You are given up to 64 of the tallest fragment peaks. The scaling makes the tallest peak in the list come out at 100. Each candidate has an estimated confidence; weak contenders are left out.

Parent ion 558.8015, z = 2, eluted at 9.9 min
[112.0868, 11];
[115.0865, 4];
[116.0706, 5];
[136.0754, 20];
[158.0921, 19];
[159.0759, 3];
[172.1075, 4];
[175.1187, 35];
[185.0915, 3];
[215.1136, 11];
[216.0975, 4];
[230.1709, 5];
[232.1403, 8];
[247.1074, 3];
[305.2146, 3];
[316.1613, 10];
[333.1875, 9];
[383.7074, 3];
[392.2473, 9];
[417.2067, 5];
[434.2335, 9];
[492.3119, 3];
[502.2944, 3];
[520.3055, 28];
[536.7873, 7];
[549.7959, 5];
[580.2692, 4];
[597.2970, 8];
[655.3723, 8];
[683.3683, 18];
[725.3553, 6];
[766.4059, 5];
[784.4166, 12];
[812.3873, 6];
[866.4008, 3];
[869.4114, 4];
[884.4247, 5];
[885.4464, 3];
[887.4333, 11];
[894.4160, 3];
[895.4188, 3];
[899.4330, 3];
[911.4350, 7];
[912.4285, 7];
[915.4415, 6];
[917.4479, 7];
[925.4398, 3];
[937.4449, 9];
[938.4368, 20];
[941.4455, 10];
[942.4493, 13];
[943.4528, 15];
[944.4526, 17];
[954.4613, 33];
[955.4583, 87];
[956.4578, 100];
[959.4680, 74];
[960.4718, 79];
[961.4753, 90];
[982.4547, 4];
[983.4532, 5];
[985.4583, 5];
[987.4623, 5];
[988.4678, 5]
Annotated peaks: [(175.1187, "y1"), (232.1403, "y2"), (333.1875, "y3"), (434.2335, "y4"), (597.2970, "y5"), (725.3553, "y6"), (392.2473, "b1"), (520.3055, "b2"), (683.3683, "b3"), (784.4166, "b4"), (158.0921, "y1-NH3"), (215.1136, "y2-NH3"), (316.1613, "y3-NH3"), (417.2067, "y4-NH3"), (580.2692, "y5-NH3"), (502.2944, "b2-H2O"), (766.4059, "b4-H2O"), (492.3119, "a2"), (655.3723, "a3"), (549.7959, "precursor-H2O++"), (112.0868, "R-NH3 immonium"), (136.0754, "Y immonium"), (305.2146, "tag ion")]
Call: [+304.2071]-SQYTTGR (99%)
Molecular formula: C41[13C]7H78N12[15N]2O16 | Theoretical neutral mass: 1115.5896 Da | Matched intensity: 27% | Backbone bonds with an ion: 6 of 6 | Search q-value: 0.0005 | Residues whose order the peaks leave open: none

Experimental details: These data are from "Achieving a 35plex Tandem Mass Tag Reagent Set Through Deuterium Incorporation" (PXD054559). The biological source of the sample is Homo sapiens. Sample details: material: cells. The peptides result from digestion with trypsin. Fragmentation technique: HCD.